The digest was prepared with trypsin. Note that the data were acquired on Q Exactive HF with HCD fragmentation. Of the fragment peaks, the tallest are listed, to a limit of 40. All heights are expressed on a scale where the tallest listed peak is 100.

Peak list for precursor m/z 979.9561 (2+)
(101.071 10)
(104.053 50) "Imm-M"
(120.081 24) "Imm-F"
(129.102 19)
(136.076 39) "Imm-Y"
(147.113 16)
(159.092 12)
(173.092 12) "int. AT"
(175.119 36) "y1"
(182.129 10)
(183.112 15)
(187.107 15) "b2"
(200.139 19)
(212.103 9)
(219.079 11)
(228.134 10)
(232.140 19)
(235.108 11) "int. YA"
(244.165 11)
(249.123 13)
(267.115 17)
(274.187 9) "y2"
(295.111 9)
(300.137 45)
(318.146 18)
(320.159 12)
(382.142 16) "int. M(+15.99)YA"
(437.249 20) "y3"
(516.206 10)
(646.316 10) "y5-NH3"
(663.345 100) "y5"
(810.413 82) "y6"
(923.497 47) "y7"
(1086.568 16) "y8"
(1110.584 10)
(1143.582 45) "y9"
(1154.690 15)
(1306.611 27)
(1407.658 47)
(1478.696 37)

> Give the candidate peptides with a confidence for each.
VSM(+15.99)YATM(+15.99)GYIFPEYVR
Confidence: secure

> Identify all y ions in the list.
y1, y2, y3, y5, y6, y7, y8 and y9.